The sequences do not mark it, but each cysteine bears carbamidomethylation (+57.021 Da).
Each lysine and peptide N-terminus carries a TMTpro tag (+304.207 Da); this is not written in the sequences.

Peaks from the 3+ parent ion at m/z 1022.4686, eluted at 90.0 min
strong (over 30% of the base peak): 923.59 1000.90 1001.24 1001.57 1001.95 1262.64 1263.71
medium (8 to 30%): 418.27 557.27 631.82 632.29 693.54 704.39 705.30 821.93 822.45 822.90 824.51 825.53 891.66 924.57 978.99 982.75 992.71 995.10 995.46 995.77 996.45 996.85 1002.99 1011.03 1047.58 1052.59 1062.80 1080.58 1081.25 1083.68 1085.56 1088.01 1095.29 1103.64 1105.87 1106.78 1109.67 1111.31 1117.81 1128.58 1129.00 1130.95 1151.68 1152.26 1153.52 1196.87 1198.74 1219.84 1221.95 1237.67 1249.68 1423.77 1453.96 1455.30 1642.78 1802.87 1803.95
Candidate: LQFMVQGCENMCPSM[+15.9949]NLFSHGTR with an M+1 precursor
Conf.: tentative, 45%
Lower-ranked matches: LQFMVQ[+0.9840]GCENMCPSM[+15.9949]NLFSHGTR (doubtful, 25%)
Fragment assignments, taking the likeliest candidate: 418.27 b1, 557.27 y5, 631.82 y11^2+, 693.54 b3, 704.39 y6, 821.93 b11^2+, 824.51 b4, 825.53 y14-H2O^2+, 923.59 b5, 924.57 b5 isotope, 978.99 y16^2+, 1262.64 y11, 1263.71 y11 isotope, 1642.78 b11, 1802.87 b12, 1803.95 b12 isotope

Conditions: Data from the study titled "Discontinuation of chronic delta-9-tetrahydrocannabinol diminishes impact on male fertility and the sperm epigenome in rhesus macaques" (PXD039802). Sampled organism(s): Macaca mulatta. Proteins were proteolysed with trypsin. Instrument: Orbitrap Fusion. MS2 resolution: low (0.5 m/z tolerance).